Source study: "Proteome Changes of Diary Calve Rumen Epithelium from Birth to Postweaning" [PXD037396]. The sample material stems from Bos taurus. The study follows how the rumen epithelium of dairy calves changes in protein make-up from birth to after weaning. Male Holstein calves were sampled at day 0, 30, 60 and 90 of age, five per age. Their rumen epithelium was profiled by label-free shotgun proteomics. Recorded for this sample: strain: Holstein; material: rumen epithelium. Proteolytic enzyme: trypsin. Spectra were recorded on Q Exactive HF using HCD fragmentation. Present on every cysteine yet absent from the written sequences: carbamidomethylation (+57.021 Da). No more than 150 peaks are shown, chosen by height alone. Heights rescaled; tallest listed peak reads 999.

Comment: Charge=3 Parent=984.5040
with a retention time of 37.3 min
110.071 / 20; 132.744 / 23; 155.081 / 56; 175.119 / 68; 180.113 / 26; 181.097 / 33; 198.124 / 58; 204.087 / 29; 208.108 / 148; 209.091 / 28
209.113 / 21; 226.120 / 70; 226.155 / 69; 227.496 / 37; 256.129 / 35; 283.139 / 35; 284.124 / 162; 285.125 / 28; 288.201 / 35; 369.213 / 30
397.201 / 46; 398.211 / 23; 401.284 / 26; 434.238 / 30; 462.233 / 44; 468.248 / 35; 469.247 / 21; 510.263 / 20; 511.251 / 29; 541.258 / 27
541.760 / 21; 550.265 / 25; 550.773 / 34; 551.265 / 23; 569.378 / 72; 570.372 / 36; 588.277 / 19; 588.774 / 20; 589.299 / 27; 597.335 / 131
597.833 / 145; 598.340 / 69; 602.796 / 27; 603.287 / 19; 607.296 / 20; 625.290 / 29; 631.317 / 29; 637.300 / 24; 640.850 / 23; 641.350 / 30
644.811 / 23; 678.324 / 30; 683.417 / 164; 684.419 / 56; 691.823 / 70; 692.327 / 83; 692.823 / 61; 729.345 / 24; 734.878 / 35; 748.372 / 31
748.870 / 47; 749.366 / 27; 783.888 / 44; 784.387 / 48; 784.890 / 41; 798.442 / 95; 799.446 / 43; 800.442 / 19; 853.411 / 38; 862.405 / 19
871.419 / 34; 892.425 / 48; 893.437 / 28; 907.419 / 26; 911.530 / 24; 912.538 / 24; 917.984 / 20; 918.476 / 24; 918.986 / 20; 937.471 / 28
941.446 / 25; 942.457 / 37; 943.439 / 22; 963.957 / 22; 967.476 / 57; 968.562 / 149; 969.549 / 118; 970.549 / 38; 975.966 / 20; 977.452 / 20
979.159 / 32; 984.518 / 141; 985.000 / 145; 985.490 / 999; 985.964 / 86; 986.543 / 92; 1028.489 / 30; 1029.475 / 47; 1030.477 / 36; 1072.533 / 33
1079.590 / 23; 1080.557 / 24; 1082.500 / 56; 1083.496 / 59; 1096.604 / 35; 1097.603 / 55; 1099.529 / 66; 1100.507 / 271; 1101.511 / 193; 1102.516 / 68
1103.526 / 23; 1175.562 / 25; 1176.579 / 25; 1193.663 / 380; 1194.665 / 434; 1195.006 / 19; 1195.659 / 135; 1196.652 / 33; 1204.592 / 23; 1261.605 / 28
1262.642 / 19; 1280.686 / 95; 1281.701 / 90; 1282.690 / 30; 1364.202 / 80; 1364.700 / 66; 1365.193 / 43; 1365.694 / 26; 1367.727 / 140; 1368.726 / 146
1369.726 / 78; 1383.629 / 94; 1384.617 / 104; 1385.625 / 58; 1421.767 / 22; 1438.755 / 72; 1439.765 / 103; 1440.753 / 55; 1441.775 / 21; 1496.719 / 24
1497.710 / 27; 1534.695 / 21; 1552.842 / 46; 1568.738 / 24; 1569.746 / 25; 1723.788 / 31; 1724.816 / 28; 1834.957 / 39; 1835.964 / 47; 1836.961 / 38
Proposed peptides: {"QPPGVQQSHSAPGEIASSPQGLDNPALLR": "confident, 99%"}
Calculated monoisotopic mass: 2950.4897 Da; Cleavages seen: 15 of 28; Order not fixed by the main ion series: Q1-P2, P3-A11, P12-I15, P25-A26
Ion assignments: imm(H) (110.071), PG internal (155.081), y1 (175.119), a2 (198.124), b2-H2O (208.108), b2-NH3 (209.091), b2-H2O 13C (209.113), b2 (226.120), SAP internal (256.129), PQG internal (283.139), PGE internal (284.124), PGE internal 13C (285.125), y2 (288.201), y3 (401.284), b5-NH3 (462.233), PGEIA internal (468.248), PGEIA internal 13C (469.247), PGVQQ internal (510.263), PQGLD internal (511.251), b11-H2O++ (550.265), y5 (569.378), b6-H2O (589.299), y11++ (597.335), y11++ 13C (597.833), y11++ 13C2 (598.340), PQGLDN internal (625.290), y12++ (640.850), y12++ 13C (641.350), y6 (683.417), y6 13C (684.419), b14-H2O++ (691.823), b14-NH3++ (692.327), b14-NH3++ 13C (692.823), b15-H2O++ (748.372), b15-NH3++ (748.870), b15-NH3++ 13C (749.366), b16-H2O++ (783.888), b16-NH3++ (784.387), b16-NH3++ 13C (784.890), y7 (798.442), y7 13C (799.446), b18-NH3++ (871.419), y8 (911.530), y8 13C (912.538), y18++ (917.984), b9-H2O (941.446), b9-NH3 (942.457), y9 (968.562), b10-H2O (1028.489), b10-NH3 (1029.475), b10-NH3 13C (1030.477), y10-NH3 (1079.590), y10 (1096.604), b11-H2O (1099.529), b11-NH3 (1100.507), b11-NH3 13C (1101.511), b11-NH3 13C2 (1102.516), b11-NH3 13C3 (1103.526), y11 (1193.663), y11 13C (1194.665), y11 13C2 (1195.659), y12 (1280.686), y13 (1367.727), y13 13C (1368.726), y13 13C2 (1369.726), b14-NH3 (1383.629), y14 (1438.755), y14 13C (1439.765), b15-NH3 (1496.719), b15-NH3 13C (1497.710), y18 (1834.957), y18 13C (1835.964), y18 13C2 (1836.961)